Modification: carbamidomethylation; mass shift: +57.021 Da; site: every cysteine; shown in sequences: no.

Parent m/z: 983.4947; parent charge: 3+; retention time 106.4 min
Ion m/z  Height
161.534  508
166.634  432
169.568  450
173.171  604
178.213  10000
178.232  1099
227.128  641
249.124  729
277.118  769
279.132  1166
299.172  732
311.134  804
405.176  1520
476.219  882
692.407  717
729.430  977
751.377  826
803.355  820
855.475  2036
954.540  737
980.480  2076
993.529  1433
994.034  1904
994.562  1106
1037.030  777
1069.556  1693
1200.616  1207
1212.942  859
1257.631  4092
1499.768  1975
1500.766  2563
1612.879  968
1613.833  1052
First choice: FEQAQMLDPYLIK(+114.04)GMDVYGYLLAR
Estimated confidence: confident
Mods: a diglycine remnant of ubiquitin on K13 | Matched intensity: 50% | Cleavages seen: 12 of 23 | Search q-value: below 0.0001 | Source protein: Anaphase-promoting complex subunit 7 (ANAPC7, Q9UJX3) | Neutral mass: 2947.462 Da | Order not shown by the fragments: F1-E2, Q5-D8, P9-L11, G19-R24
Identified fragments: 249.124 -> a2; 277.118 -> b2; 405.176 -> b3; 476.219 -> b4; 692.407 -> y6; 729.430 -> internal PYLIK(+114.04); 855.475 -> y7; 954.540 -> y8; 993.529 -> y16(2+); 994.034 -> y16(2+)+i; 1069.556 -> y9; 1200.616 -> y10; 1257.631 -> y11; 1499.768 -> y12; 1500.766 -> y12+i; 1612.879 -> y13

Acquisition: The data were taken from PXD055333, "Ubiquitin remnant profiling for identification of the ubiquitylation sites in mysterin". Source organism: Homo sapiens. Conditions of this sample: strain: HEK293T; material: cells; genotype: mysterin RING finger mutant (H4014N) overexpression; extract: K-ε-GG ubiquitin remnant peptide enrichment. enzyme=trypsin. Run on Orbitrap Fusion Lumos, fragmented with HCD.